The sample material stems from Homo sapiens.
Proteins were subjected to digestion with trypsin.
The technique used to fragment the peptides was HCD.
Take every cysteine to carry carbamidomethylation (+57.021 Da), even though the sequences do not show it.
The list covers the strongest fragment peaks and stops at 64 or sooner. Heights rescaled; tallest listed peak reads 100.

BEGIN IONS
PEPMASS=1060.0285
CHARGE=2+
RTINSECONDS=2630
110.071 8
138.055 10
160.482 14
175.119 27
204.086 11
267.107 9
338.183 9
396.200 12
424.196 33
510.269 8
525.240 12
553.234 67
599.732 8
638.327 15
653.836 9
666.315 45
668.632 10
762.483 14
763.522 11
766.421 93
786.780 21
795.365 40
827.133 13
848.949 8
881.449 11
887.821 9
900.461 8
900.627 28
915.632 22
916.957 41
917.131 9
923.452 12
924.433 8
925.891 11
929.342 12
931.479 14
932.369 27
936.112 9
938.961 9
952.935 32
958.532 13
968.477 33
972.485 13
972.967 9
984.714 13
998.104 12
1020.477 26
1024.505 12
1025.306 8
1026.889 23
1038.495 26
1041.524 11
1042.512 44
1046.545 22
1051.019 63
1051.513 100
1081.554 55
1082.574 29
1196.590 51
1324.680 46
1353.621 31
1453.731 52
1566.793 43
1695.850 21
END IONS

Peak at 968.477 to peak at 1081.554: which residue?
For a gap of 113.077, the match is leucine or isoleucine (L/I), with residue mass 113.084.

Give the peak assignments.
y(1) +R = 175.12 | y(2) +Y = 338.18 | y(4) +TA = 510.27 | y(5) +Q = 638.33 | y(6) +K = 766.42 | y(7) +D = 881.45 | y(8) +S = 968.48 | y(9) +L = 1081.55 | y(10) +D = 1196.59 | y(11) +K = 1324.68 | y(12) +E = 1453.73 | y(13) +L = 1566.79 | y(14) +E = 1695.85 | y(15)++ +H = 916.96 | y(17)++ +SQ = 1024.51 | b(4) = 424.20 | b(5) +E = 553.23 | b(6) +L = 666.32 | b(7) +E = 795.37 | b(8) +K = 923.45 | b(9) +D = 1038.50 | b(12) +LSD = 1353.62 | b(17)++ = 972.97 | y(11)-H2O++ = 653.84 | y(16)-NH3++ = 972.49 | b(9)-H2O = 1020.48 | a(4) = 396.20 | a(5) = 525.24 | precursor-H2O++ = 1051.02 | precursor-NH3++ = 1051.51 | int HE = 267.11 | immonium H = 110.07

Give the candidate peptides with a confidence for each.
ASQHELEKDLSDKQTAYR
Conf.: near certain

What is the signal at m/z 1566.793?
The ion y(13) gives the peak at m/z 1566.793; it corresponds to the last 13 residues (LEKDLSDKQTAYR), charge 1+.

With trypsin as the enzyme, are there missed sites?
The enzyme failed to cut after K8 and K13, giving a count of 2.

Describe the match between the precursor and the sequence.
From the calculated m/z, 1060.0244, an error of +3.9 ppm follows.

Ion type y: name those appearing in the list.
y1, y2, y4, y5, y6, y7, y8, y9, y10, y11, y12, y13, y14, y15 and y17.